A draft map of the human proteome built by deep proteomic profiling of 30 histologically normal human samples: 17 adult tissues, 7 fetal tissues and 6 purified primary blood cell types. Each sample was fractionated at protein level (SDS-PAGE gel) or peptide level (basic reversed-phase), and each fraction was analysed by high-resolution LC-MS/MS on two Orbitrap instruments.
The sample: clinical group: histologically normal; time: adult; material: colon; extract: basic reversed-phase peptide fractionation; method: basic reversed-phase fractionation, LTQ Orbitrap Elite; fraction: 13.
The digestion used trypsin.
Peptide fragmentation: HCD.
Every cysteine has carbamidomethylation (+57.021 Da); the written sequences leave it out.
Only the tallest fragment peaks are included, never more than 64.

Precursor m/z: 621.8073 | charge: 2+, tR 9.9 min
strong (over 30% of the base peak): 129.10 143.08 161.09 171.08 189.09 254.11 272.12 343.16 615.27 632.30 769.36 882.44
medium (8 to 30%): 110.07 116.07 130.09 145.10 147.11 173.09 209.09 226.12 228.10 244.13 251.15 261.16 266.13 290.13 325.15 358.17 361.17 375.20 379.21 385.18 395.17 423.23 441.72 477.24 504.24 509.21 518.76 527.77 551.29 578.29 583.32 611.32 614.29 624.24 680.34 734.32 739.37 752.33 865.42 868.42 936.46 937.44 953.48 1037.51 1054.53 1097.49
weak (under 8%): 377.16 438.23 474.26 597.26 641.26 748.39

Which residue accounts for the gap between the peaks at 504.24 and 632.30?
Taking the difference yields 128.06, in agreement with glutamine (Q), residue mass 128.06.

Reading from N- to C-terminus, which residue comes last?
Lysine [K].

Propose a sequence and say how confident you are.
STTALHQENNK
Certainty: confident, 99%
Alternative assignments: n/a

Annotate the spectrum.
769.36 [y6] | 272.12 [b3-H2O] | 129.10 [y1-H2O] | 343.16 [b4-H2O] | 161.09 [a2] | 632.30 [y5] | 189.09 [b2] | 882.44 [y7] | 171.08 [b2-H2O] | 615.27 [y5-NH3] | 147.11 [y1] | 504.24 [y4] | 527.77 [y9++] | 953.48 [y8] | 385.18 [y6++] | 1054.53 [y9] | 375.20 [y3] | 261.16 [y2] | 361.17 [b4] | 752.33 [y6-NH3] | 130.09 [y1-NH3] | 244.13 [y2-NH3] | 110.07 [imm H] | 611.32 [b6] | 266.13 [internal HQ] | 868.42 [b8] | 509.21 [internal HQEN] | 614.29 [y5-H2O] | 423.23 [internal TALH] | 379.21 [internal LHQ] | 739.37 [b7] | 441.72 [y7++] | 290.13 [b3] | 936.46 [y8-NH3] | 251.15 [internal LH] | 1037.51 [y9-NH3] | 173.09 [internal TA] | 145.10 [internal TA-CO] | 518.76 [y9-H2O++] | 578.29 [y10++] | 477.24 [y8++] | 395.17 [internal HQE] | 583.32 [a6] | 865.42 [y7-NH3] | 358.17 [y3-NH3] | 474.26 [b5] | 377.16 [internal HQE-H2O]

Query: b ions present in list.
b2, b3, b4, b5, b6, b7 and b8.

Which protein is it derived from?
Filamin A-interacting protein 1-like (FILIP1L, Q4L180), residues 614 to 624.